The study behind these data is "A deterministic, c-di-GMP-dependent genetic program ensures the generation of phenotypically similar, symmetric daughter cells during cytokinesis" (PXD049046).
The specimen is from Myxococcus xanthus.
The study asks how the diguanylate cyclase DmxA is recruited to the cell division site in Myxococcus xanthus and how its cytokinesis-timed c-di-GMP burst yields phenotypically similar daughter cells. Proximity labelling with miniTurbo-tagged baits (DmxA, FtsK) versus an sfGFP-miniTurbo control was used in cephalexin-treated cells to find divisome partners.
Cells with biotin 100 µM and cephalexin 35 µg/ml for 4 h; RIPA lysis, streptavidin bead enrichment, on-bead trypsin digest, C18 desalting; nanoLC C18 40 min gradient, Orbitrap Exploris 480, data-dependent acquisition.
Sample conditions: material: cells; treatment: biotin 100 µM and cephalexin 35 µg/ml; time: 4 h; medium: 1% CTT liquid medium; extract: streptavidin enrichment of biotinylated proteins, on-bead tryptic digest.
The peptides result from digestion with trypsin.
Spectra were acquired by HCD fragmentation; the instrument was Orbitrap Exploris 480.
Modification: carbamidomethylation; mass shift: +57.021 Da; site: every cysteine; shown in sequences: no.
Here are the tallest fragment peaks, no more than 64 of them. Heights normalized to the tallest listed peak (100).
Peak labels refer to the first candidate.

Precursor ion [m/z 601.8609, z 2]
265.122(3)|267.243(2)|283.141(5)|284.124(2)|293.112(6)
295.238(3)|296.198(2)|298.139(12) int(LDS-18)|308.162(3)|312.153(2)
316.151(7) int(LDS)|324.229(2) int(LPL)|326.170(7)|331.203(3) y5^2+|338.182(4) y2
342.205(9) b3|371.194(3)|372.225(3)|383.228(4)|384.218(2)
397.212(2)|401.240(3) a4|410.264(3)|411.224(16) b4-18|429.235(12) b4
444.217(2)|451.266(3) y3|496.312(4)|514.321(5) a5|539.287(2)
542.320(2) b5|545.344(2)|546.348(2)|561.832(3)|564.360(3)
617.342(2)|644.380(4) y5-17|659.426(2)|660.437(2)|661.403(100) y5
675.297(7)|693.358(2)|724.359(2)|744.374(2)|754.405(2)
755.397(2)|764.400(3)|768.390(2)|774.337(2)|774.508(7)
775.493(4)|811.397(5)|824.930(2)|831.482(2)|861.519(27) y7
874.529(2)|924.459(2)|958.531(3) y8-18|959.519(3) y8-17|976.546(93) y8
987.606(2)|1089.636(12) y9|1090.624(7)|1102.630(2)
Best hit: LLDSLPLLYR
Confidence in the match: 0.99
Other contenders: none in contention
Formula: C57H95N13O15
Monoisotopic mass: 1201.7071 Da
Mass error: +0.2 ppm
Explained intensity: 70%
Observed mass: 1201.707 Da